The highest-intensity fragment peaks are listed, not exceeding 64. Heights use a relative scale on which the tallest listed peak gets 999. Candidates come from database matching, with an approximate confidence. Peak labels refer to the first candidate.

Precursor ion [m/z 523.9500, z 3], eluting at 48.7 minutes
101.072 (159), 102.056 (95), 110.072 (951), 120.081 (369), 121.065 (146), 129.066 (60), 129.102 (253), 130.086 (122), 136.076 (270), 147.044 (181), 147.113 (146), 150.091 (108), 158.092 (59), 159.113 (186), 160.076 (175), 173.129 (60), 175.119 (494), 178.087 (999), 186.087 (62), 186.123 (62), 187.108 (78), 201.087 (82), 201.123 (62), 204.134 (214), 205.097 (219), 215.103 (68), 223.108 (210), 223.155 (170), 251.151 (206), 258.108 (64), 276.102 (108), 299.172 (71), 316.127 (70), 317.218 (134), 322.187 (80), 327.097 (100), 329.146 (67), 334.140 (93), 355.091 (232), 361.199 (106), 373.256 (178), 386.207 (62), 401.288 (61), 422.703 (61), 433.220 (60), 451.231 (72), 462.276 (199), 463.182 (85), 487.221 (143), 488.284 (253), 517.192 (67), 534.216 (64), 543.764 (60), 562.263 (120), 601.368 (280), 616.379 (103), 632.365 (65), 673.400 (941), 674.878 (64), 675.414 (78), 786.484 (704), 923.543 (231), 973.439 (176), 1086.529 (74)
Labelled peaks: 175.119 y1 | 401.288 y3 | 616.379 y5 | 673.400 y6 | 786.484 y7 | 923.543 y8 | 462.276 y8²⁺ | 334.140 b2 | 463.182 b3 | 534.216 b4 | 158.092 y1-NH3 | 316.127 b2-H2O | 517.192 b4-NH3 | 178.087 a1 | 201.087 int. EA | 223.155 int. LH-CO | 251.151 int. LH | 258.108 int. QE | 322.187 int. ALH | 329.146 int. QEA | 386.207 int. LGSQ | 451.231 int. EALH | 101.072 imm(Q) | 102.056 imm(E) | 110.072 imm(H) | 136.076 imm(Y)
Peptide call: (+42.01)-YQEALHLGSQLLR, very strong, 99%
Formula: C70H112N20O21 | Cleavages seen: 9 of 12 | Source protein: 26S proteasome non-ATPase regulatory subunit 11 (PSMD11, O00231) | Protein positions: 143-155 | Protein's organism: Homo sapiens

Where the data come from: Source organism: Homo sapiens. Sample details: material: ejaculated spermatozoa. Digestion: trypsin. Fragmentation method: HCD.